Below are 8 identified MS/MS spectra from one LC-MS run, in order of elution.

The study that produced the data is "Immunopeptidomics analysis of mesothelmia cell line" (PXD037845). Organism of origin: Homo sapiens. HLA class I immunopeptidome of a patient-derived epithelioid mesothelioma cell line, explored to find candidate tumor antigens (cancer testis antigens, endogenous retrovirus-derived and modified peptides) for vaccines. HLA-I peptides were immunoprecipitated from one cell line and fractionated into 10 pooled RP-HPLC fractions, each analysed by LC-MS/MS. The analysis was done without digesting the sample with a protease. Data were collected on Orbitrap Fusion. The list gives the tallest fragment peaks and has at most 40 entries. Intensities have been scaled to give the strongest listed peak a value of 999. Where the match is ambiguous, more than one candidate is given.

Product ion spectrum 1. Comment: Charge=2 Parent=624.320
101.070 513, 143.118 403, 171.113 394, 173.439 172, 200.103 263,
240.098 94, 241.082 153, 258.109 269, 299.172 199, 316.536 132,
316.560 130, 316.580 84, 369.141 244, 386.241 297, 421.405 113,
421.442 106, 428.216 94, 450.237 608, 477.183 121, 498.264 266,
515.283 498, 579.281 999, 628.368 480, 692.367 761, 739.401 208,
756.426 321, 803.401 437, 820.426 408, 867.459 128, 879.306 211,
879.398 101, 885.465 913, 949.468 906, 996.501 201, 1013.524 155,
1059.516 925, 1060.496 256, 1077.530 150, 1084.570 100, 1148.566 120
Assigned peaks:
- y4, 450.237
- y5 +E, 579.281
- y6 +I, 692.367
- y7 +Q, 820.426
- y8 +E, 949.468
- y9 +Q, 1077.530
- y10 +A, 1148.566
- b2 +VA, 171.113
- b3 +Q, 299.172
- b4 +E, 428.216
- y4-CH4SO, 386.241
- y5-CH4SO, 515.283
- y6-CH4SO, 628.368
- y7-CH4SO, 756.426
- y7-NH3, 803.401
- y8-CH4SO, 885.465
- y9-CH4SO, 1013.524
- y9-H2O, 1059.516
- y9-NH3, 1060.496
- y10-CH4SO, 1084.570
- a2, 143.118
- int. AQ, 200.103
- int. QE-H2O, 240.098
- int. QE, 258.109
- immonium Q, 101.070
Suggested sequence: VAQEQIEGM[Oxidation]VK
Probability correct: 99%
Mods: oxidation on M9 | Molecular formula: C52H90N14O19S | Matched intensity: 82%

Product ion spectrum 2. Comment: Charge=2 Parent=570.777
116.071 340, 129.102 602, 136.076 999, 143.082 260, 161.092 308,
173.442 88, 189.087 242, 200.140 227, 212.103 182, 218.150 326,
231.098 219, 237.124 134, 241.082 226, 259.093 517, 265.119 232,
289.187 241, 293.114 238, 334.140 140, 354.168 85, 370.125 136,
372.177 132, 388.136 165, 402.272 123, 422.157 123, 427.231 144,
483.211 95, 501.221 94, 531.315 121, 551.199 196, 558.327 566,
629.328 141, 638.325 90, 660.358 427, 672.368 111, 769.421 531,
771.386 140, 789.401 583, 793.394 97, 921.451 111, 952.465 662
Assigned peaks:
- y2 +KA, 218.150
- y3 +A, 289.187
- y4 +L, 402.272
- y5 +E, 531.315
- y6 +E, 660.358
- y7 +E, 789.401
- y8 +Y, 952.465
- b2 +ST, 189.087
- y2-H2O, 200.140
- y7-H2O, 771.386
- b3-H2O, 334.140
- a2, 161.092
- int. EE-CO, 231.098
- int. TY-CO, 237.124
- int. EE-H2O, 241.082
- int. EE, 259.093
- int. TY, 265.119
- int. YE, 293.114
- int. EEL-H2O, 354.168
- int. EEE-H2O, 370.125
- int. EEL, 372.177
- int. EEE, 388.136
- int. YEE, 422.157
- int. EEEL, 501.221
- int. YEEE, 551.199
- immonium Y, 136.076
Suggested sequence: STYEEELAKA
Probability correct: 99%
Mods: none | Molecular formula: C49H77N11O20 | Matched intensity: 68%

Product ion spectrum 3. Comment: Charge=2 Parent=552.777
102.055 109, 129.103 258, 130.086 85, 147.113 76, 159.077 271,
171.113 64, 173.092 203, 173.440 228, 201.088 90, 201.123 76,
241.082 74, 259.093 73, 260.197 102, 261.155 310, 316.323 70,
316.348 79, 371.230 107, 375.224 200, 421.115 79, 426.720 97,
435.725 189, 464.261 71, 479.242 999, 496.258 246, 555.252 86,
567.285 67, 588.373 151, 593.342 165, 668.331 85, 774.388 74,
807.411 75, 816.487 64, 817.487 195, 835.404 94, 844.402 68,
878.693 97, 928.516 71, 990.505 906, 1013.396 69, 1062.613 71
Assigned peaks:
- y5, 593.342
- y6^2 +R, 375.224
- b2 +[Gln->pyro-Glu]-QE, 241.082
- b7^2, 426.720
- b7-NH3, 835.404
- immonium E, 102.055
Suggested sequence: [Gln->pyro-Glu]-QEDRALRSF
Probability correct: 90%
Mods: cyclisation to pyroglutamate on the N-terminus | Molecular formula: C47H73N15O16 | Matched intensity: 11%

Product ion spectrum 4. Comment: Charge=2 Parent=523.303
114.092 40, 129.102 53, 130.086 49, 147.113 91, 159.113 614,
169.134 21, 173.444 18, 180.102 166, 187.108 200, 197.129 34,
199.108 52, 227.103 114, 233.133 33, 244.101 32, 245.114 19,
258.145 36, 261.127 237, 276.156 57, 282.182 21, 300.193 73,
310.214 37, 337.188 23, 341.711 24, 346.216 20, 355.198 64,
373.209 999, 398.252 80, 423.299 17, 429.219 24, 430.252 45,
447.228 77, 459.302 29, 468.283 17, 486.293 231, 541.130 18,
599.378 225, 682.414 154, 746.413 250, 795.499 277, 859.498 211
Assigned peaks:
- y5, 486.293
- y6 +L, 599.378
- b3 +IVS, 300.193
- b4 +M[Oxidation], 447.228
- b7 +LSV, 746.413
- y1-H2O, 114.092
- y5-H2O, 468.283
- y7-CH4SO, 682.414
- b3-H2O, 282.182
- b4-H2O, 429.219
Suggested sequence: IVSM[Oxidation]LSVPAI
Probability correct: 90%
Competing matches: SVIM[Oxidation]GLSPIL (prob. 5%)
Mods: oxidation on M4 | Molecular formula: C47H84N10O14S | Matched intensity: 23%

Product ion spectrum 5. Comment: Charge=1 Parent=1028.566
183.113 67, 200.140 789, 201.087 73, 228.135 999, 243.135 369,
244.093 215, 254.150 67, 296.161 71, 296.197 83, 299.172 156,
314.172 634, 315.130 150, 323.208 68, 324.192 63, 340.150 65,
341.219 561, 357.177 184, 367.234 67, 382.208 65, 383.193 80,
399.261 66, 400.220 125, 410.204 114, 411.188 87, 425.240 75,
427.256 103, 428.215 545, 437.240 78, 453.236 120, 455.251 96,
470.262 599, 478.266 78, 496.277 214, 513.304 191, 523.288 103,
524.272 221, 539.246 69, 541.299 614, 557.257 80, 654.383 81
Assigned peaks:
- b2 +NI, 228.135
- b3 +I, 341.219
- b4 +E, 470.262
- b5 +A, 541.299
- b6 +I, 654.383
- y2-H2O, 243.135
- y3-H2O, 357.177
- b4-NH3, 453.236
- b5-H2O, 523.288
- b5-NH3, 524.272
- a2, 200.140
- a5, 513.304
- int. EA, 201.087
- int. NE, 244.093
- int. IEA-H2O, 296.161
- int. AIN, 299.172
- int. IEA, 314.172
- int. IIEA, 427.256
- int. EAIN, 428.215
Suggested sequence: NIIEAINEL
Probability correct: 98%
Mods: none | Molecular formula: C45H77N11O16 | Matched intensity: 78%

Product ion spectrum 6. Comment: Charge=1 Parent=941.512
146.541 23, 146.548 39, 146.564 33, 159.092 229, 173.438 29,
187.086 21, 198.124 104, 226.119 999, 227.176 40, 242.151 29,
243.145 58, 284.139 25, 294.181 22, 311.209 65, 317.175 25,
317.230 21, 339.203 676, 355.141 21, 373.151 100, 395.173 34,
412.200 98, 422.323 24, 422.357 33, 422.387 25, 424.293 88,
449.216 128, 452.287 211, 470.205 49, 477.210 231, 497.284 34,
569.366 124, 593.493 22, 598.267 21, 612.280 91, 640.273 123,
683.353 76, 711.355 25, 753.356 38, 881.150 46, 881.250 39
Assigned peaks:
- y5, 569.366
- b3 +GEW, 373.151
- b4 +P, 470.205
- b5 +Q, 598.267
- b6 +I, 711.355
- a6, 683.353
- immonium W, 159.092
Suggested sequence: GEWPQILV
Probability correct: 90%
Mods: none | Molecular formula: C45H68N10O12 | Matched intensity: 15%

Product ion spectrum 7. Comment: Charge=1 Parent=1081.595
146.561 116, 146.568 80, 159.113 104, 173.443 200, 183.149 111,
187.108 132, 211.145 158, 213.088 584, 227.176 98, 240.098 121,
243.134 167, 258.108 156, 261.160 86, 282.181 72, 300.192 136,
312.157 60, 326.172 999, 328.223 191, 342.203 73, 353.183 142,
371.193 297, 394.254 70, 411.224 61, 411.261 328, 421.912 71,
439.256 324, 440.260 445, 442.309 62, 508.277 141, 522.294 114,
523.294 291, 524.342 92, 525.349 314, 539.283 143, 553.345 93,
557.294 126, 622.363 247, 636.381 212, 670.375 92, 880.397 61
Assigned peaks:
- b2 +SV, 187.108
- b3 +I, 300.192
- b5 +EQ, 557.294
- b6 +L, 670.375
- b4-H2O, 411.224
- b5-H2O, 539.283
- a2, 159.113
Suggested sequence: SVIEQLFFV
Probability correct: 90%
Mods: none | Molecular formula: C53H80N10O14 | Matched intensity: 11%

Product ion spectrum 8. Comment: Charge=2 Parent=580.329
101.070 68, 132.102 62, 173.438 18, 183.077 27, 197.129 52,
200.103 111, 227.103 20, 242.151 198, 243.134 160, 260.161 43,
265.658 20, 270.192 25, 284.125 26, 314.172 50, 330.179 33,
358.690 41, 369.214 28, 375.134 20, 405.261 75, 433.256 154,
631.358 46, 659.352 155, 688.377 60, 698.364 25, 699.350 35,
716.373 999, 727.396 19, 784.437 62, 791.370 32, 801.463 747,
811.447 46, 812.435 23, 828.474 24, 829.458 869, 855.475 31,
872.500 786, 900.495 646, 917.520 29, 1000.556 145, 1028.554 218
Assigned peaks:
- y1 +L, 132.102
- y2 +Q, 260.161
- y7, 727.396
- b2 +RL, 270.192
- b3 +Y, 433.256
- b5 +PE, 659.352
- b5^2, 330.179
- b6 +G, 716.373
- b6^2, 358.690
- b7 +L, 829.458
- b8 +A, 900.495
- b9 +Q, 1028.554
- y2-H2O, 242.151
- y2-NH3, 243.134
- y3-NH3, 314.172
- b6-H2O, 698.364
- b6-NH3, 699.350
- b7-H2O, 811.447
- b7-NH3, 812.435
- a3, 405.261
- a5, 631.358
- a6, 688.377
- a7, 801.463
- a8, 872.500
- a9, 1000.556
- int. AQ, 200.103
- int. PE, 227.103
- int. PEG, 284.125
- immonium Q, 101.070
Suggested sequence: RLYPEGLAQL
Probability correct: 99%
Mods: none | Molecular formula: C53H86N14O15 | Matched intensity: 94%